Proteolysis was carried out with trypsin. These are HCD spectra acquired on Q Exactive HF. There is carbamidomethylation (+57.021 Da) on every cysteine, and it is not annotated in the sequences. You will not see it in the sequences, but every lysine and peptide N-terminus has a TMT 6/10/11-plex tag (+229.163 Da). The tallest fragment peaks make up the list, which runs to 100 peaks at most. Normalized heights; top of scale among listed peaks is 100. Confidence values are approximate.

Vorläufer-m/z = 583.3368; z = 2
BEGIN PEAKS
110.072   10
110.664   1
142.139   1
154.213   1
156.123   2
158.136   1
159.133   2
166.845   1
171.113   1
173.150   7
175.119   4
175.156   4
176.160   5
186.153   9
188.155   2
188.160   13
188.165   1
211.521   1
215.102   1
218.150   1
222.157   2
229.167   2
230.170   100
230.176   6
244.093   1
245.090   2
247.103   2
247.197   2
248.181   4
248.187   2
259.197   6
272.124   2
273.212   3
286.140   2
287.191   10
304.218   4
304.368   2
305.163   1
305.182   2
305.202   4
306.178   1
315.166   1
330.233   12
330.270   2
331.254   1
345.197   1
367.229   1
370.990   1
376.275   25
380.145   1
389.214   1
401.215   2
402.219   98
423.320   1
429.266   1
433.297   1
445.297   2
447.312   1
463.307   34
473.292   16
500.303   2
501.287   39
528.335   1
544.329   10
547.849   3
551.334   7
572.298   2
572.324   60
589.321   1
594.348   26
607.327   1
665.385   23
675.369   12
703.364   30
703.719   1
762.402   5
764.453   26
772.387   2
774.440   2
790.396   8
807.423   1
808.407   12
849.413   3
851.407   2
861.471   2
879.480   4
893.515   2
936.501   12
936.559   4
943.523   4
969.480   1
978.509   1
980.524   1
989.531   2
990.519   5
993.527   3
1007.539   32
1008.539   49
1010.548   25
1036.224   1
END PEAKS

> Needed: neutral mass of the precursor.
1164.659 Da, where the mass equals 2 times (m/z − 1.00728).

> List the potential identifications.
GDVAMSK [0.99]

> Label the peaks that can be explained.
mz,ion
171.113,int VA
215.102,int DV
230.170,whole tag
259.197,a1
286.140,int DVA
287.191,b1
376.275,y1
402.219,b2
445.297,y2-H2O
463.307,y2
473.292,a3
501.287,b3
544.329,a4
572.324,b4
594.348,y3
665.385,y4
675.369,a5
703.364,b5
762.402,a6
764.453,y5
772.387,b6-H2O
790.396,b6
861.471,y6-H2O
879.480,y6

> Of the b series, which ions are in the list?
b1, b2, b3, b4, b5 and b6.

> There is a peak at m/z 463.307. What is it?
m/z 463.307 is y2: the last 2 residues (SK), charge 1+.

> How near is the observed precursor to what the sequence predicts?
Against the calculated m/z of 583.3362, the error is +1.0 ppm.